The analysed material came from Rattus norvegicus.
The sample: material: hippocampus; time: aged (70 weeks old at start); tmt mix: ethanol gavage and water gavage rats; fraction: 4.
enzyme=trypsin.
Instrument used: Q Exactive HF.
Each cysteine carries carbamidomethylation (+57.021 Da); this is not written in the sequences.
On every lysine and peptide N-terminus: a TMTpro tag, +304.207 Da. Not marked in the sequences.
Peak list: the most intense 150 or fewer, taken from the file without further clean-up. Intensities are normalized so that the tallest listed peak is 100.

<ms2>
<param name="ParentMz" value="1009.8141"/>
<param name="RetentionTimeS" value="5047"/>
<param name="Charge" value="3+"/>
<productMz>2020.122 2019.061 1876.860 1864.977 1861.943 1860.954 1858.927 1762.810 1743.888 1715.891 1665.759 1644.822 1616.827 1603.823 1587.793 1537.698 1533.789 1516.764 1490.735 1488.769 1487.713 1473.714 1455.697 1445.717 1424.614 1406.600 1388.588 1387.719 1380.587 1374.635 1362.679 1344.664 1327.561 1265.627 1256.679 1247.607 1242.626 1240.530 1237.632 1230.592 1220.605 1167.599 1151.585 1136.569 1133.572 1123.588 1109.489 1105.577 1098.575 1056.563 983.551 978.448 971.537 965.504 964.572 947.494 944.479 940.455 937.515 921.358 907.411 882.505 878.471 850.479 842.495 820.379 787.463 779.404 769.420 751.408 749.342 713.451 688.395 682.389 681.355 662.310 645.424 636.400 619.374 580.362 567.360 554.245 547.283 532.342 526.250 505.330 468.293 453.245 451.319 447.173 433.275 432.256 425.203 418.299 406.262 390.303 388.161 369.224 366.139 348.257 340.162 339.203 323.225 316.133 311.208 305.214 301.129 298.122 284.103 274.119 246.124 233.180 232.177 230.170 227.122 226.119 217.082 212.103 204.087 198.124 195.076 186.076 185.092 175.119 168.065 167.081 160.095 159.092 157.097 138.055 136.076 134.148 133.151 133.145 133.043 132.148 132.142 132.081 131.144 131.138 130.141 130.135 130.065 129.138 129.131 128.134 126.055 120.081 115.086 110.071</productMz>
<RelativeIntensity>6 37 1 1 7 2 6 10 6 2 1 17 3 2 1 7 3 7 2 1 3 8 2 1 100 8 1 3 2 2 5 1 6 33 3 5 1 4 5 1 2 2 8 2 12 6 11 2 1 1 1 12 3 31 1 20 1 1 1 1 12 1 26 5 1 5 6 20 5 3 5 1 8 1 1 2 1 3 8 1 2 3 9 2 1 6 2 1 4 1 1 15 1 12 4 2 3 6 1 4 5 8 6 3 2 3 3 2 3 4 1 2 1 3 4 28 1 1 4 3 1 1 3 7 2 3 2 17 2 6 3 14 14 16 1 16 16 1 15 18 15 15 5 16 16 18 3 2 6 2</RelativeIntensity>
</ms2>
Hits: {"TVNCVSWNPQIPSMMASASDDGTVR": 0.99}
Modifications: only the fixed ones
Chemical formula: C120[13C]7H204N34[15N]2O43S3
Precursor mass error: -0.5 ppm
From protein: WD repeat-containing protein 26 (Wdr26, F1LTR1)
Position in protein: 468-492
Taxon: Rattus norvegicus
Measured neutral mass: 3026.420 Da
Assigned peaks: 128.134: tag reporter, 129.131: tag reporter, 129.138: tag reporter, 130.135: tag reporter, 130.141: tag reporter, 131.138: tag reporter, 131.144: tag reporter, 132.142: tag reporter, 132.148: tag reporter, 133.043: imm C(cam), 133.145: tag reporter, 133.151: tag reporter, 134.148: tag reporter, 157.097: internal PS-CO, 159.092: imm W, 160.095: imm W M+1, 167.081: internal PS-H2O, 175.119: y1, 185.092: internal PS, 198.124: internal PQ-CO, 212.103: internal NP, 226.119: internal PQ, 227.122: internal PQ M+1, 246.124: internal SW-CO, 274.119: internal SW, 298.122: internal PSM-H2O, 301.129: internal WN, 305.214: intact tag, 316.133: internal PSM, 339.203: internal PQI, 340.162: internal NPQ, 388.161: internal SWN, 406.262: b1, 432.256: y4, 447.173: internal PSMM, 453.245: internal NPQI, 505.330: b2, 547.283: y5, 619.374: b3, 662.310: y6, 749.342: y7, 751.408: a4, 779.404: b4, 820.379: y8, 850.479: a5, 878.471: b5, 907.411: y9, 937.515: a6, 947.494: b6-H2O, 965.504: b6, 978.448: y10, 1109.489: y11, 1123.588: a7, 1133.572: b7-H2O, 1151.585: b7, 1237.632: a8, 1240.530: y12, 1247.607: b8-H2O, 1265.627: b8, 1327.561: y13, 1344.664: b9-H2O, 1362.679: b9, 1406.600: y14-H2O, 1424.614: y14, 1473.714: b10-NH3, 1490.735: b10, 1537.698: y15, 1603.823: b11, 1665.759: y16, 1762.810: y17, 1876.860: y18